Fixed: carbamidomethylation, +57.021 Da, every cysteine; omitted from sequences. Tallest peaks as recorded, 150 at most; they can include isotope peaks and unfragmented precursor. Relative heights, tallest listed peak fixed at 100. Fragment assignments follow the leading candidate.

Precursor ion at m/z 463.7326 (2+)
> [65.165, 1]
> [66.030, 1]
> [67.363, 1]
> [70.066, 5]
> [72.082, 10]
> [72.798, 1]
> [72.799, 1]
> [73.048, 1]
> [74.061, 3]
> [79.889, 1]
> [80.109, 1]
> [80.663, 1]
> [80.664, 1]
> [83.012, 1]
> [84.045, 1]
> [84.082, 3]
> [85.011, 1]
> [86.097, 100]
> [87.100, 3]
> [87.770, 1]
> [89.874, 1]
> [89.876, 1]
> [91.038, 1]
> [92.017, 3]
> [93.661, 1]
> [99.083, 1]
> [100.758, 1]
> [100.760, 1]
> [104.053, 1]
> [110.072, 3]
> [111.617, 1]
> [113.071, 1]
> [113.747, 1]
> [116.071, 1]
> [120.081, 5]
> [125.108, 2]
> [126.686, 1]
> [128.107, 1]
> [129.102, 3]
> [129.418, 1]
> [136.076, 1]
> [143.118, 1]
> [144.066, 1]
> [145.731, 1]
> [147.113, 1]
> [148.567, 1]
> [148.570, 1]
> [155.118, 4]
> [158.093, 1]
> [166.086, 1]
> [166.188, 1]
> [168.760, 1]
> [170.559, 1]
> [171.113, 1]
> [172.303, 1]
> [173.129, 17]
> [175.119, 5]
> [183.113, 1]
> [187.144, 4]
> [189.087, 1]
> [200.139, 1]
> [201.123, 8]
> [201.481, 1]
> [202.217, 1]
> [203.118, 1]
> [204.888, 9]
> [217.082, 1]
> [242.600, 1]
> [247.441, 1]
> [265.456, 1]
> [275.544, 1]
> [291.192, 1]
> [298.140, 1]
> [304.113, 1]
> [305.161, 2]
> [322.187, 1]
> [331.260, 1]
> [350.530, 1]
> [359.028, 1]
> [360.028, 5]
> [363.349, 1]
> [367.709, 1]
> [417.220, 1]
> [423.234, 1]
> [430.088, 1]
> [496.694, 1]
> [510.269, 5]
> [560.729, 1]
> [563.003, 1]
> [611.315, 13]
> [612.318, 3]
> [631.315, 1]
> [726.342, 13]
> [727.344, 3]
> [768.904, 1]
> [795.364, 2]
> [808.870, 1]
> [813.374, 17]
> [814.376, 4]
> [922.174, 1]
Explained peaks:
175.119: y1
322.187: y2
423.234: y3
510.269: y4
611.315: y5
726.342: y6
813.374: y7
201.123: b2
158.093: y1-NH3
305.161: y2-NH3
795.364: y7-H2O
183.113: b2-H2O
298.140: b3-H2O
173.129: a2
189.087: TS internal
217.082: DT internal
304.113: SDT internal
74.061: Imm-T
86.097: Imm-L/I
120.081: Imm-F
87.100: Imm-L/I M+1
612.318: y5 M+1
727.344: y6 M+1
814.376: y7 M+1
Likeliest peptide: LSDTSTFR (firm, 99%)
Formula: C39H63N11O15 | Calculated monoisotopic mass: 925.4505 Da | Intensity explained: 68% | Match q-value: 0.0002 | Stretches of unproven order: none

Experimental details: The protease used was trypsin. MS instrument: Q Exactive.